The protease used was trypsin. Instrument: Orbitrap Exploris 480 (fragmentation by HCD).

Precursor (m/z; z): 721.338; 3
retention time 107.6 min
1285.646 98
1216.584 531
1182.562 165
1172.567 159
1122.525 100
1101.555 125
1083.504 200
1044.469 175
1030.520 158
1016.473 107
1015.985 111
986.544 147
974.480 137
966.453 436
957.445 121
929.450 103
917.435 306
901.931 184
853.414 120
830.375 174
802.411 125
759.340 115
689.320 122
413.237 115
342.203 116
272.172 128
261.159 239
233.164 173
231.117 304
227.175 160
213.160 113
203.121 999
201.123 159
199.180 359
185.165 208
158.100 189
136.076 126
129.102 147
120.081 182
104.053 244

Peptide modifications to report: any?
No reportable modification.

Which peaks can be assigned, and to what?
759.34 y6
830.38 y7
929.45 y8
1044.47 y9
1172.57 y10
1285.65 y11
901.93 y16^2
966.45 y17^2
1015.99 y18^2
231.12 b2
203.12 a2
104.05 imm(M)
136.08 imm(Y)

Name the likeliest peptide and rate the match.
MVESSDDILKDVANYYSGR [99%]
Looks chimeric with: IIDALDIYSTYR (2+, m/z 721.88): b2 227.18, b3 342.20, b4 413.24, y5 689.32, y6 802.41, y7 917.44, y8 1030.52, y9 1101.56, y10 1216.58